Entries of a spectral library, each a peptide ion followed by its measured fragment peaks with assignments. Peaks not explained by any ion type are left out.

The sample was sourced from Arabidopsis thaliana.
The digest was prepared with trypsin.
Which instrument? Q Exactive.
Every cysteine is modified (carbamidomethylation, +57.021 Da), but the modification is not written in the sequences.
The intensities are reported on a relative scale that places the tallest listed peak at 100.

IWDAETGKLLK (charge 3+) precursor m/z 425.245
487.787	50	y9++
558.407	45	y5
572.308	57	y10-NH3++
580.814	50	y10++
659.448	100	y6
788.485	73	y7
859.531	99	y8
974.552	100	y9
Chance of being right: 0.99

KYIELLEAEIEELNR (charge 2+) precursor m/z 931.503
387.242	6	b3-H2O
506.302	3	a4
531.296	6	y4
534.296	7	b4
629.366	4	b5-H2O
647.380	13	b5
660.334	8	y5
742.448	1	b6-H2O
760.468	12	b6
773.424	12	y6
884.447	2	y7-H2O
889.505	9	b7
902.458	18	y7
922.500	9	parent-H2O++
960.542	8	b8
973.498	43	y8
1084.524	7	y9-H2O
1089.579	8	b9
1102.541	74	y9
1197.609	3	y10-H2O
1202.672	5	b10
1215.627	100	y10
1328.709	74	y11
1439.741	11	y12-H2O
1457.755	99	y12
1570.839	92	y13
1733.902	53	y14
Chance of being right: 0.99

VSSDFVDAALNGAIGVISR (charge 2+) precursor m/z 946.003
375.240	5	y3
389.173	4	b4
437.165	6	internal SSDF
508.244	6	a5
518.226	5	b5-H2O
531.325	12	y5
536.244	8	b5
635.310	2	b6
644.411	5	y6
715.449	3	y7
772.468	15	y8
886.511	36	y9
892.404	3	b9
999.597	45	y10
1070.635	43	y11
1141.671	40	y12
1239.679	4	y13-NH3
1256.700	100	y13
1355.773	41	y14
1502.830	10	y15
Chance of being right: 0.99